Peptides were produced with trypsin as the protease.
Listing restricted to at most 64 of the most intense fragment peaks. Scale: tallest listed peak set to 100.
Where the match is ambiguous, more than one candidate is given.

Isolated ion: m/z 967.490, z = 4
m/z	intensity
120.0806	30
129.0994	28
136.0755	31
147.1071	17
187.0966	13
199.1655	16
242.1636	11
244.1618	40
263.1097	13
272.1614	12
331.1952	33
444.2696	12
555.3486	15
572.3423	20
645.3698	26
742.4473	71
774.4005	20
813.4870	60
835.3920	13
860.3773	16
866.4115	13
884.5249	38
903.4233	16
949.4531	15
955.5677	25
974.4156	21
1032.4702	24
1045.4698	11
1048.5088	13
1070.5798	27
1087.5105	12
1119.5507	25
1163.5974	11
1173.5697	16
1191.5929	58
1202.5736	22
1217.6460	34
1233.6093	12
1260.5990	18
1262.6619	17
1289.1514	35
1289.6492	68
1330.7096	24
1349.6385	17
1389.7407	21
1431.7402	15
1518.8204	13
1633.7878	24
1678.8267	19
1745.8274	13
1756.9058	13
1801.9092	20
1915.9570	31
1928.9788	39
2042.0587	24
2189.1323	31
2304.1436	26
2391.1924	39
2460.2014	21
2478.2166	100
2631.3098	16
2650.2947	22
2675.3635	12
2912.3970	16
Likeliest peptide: LKDVVGYTEDAVVSSDFLGDTHSTIFDAAAGIQLSPK
Posterior probability: 99%
Alternatives: nothing close
Mods: none
Formula: C172H268N42O59
Theoretical neutral mass: 3865.9262 Da
Bond coverage: 20 of 36
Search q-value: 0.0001
Neutral mass: 3865.931 Da
Order not shown by the fragments: L1-V5, G6-A11, G19-D20, T21-H22, S23-I25, G31-I32, Q33-L34, P36-K37
Annotation:
120.0806	30	imm F
129.0994	28	?
136.0755	31	imm Y
147.1071	17	?
187.0966	13	?
199.1655	16	?
242.1636	11	?
244.1618	40	y2+
263.1097	13	?
272.1614	12	?
331.1952	33	y3+
444.2696	12	?
555.3486	15	b5+
572.3423	20	y5+
645.3698	26	?
742.4473	71	y7+
774.4005	20	?
813.4870	60	y8+
835.3920	13	?
860.3773	16	?
866.4115	13	?
884.5249	38	y9+
903.4233	16	?
949.4531	15	?
955.5677	25	y10+
974.4156	21	?
1032.4702	24	?
1045.4698	11	?
1048.5088	13	?
1070.5798	27	y11+
1087.5105	12	?
1119.5507	25	?
1163.5974	11	a11+
1173.5697	16	b11-H2O+
1191.5929	58	b11+
1202.5736	22	?
1217.6460	34	y12+
1233.6093	12	?
1260.5990	18	b24-NH3++
1262.6619	17	?
1289.1514	35	y25++
1289.6492	68	prec+++
1330.7096	24	?
1349.6385	17	?
1389.7407	21	b13+
1431.7402	15	?
1518.8204	13	y15+
1633.7878	24	?
1678.8267	19	b16+
1745.8274	13	?
1756.9058	13	y17+
1801.9092	20	?
1915.9570	31	?
1928.9788	39	y19+
2042.0587	24	y20+
2189.1323	31	y21+
2304.1436	26	y22+
2391.1924	39	y23+
2460.2014	21	y24-H2O+
2478.2166	100	y24+
2631.3098	16	?
2650.2947	22	b25+
2675.3635	12	?
2912.3970	16	b27+